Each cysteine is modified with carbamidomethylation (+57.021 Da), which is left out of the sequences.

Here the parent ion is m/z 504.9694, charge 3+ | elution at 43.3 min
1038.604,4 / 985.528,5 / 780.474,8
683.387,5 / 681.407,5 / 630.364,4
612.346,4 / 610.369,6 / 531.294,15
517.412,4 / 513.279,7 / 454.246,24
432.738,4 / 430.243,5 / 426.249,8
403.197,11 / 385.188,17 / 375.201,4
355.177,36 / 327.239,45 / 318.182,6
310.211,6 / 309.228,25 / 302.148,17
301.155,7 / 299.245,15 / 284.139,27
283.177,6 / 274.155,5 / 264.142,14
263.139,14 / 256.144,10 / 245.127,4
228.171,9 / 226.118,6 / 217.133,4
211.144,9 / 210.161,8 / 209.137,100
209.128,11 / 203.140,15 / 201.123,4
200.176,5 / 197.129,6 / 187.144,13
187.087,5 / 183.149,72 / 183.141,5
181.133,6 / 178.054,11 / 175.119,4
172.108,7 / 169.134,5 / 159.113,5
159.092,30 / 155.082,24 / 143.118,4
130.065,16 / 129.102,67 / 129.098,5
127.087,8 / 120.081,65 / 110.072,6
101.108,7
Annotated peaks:
101.11 a1
120.08 imm(F)
159.09 imm(W)
200.18 a2
203.14 y2
210.16 b2-H2O
211.14 b2-NH3
228.17 b2
283.18 int(KPG)
299.25 a3
302.15 int(PGF)
309.23 b3-H2O
310.21 b3-NH3
327.24 b3
355.18 int(PWA)
403.20 int(PGFT)
430.24 int(KPGF)
454.25 int(VPWA)
610.37 b5
681.41 b6
780.47 b7
Top hit: KVVPWAVKPGFTIA
Reliability: 90%
Calculated mass: 1511.8864 Da | Error: -0.0 ppm | Explained intensity: 39% | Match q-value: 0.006 | Observed mass: 1511.886 Da

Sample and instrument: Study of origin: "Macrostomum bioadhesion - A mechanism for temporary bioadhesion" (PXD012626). The biological source of the sample is Macrostomum lignano. Recorded for this sample: strain: DV1. Proteolysis: trypsin. For these measurements the instrument was Q Exactive and fragmentation was done by HCD.